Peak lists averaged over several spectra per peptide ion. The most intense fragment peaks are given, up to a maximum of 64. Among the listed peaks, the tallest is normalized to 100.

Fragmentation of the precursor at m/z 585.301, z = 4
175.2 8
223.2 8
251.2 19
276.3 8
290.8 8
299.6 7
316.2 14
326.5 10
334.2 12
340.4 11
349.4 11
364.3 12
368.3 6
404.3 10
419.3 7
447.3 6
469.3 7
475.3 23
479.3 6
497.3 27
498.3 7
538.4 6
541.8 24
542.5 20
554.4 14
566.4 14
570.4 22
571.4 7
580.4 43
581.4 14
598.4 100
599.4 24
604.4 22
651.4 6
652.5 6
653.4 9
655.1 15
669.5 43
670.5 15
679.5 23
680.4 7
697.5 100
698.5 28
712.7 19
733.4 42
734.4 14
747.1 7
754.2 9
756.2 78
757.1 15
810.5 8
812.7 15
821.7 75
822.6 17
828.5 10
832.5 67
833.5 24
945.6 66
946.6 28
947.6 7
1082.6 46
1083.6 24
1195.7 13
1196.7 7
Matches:
1) RPGGETVMSDILHLVEEAQTR [confident, 99%]
PTMs: none
Formula: C98H164N30O34S
Calculated monoisotopic mass: 2337.1747 Da
Intensity explained: 74%
Order not fixed by the main ion series: R1-G4, T6-V7
Ion assignments: 175.2 = y1; 276.3 = y2; 349.4 = b7++; 368.3 = b4; 404.3 = y3; 475.3 = y4; 479.3 = b5-H2O; 497.3 = b5; 498.3 = b5 isotope; 541.8 = y9++; 580.4 = b6-H2O; 598.4 = b6 or y10++; 604.4 = y5; 655.1 = y11++; 669.5 = a7; 679.5 = b7-H2O; 697.5 = b13++ or b7; 712.7 = y12++; 733.4 = y6; 734.4 = y6 isotope; 747.1 = y13-H2O++; 754.2 = b14++; 756.2 = y13++; 810.5 = b8-H2O; 812.7 = y14-H2O++; 821.7 = y14++; 828.5 = b8; 832.5 = y7; 833.5 = y7 isotope; 945.6 = y8; 946.6 = y8 isotope; 1082.6 = y9; 1083.6 = y9 isotope; 1195.7 = y10; 1196.7 = y10 isotope

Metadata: The sample under study is from Zea mays. Acquired with HCD fragmentation. Fragment m/z values are accurate only to about 0.5.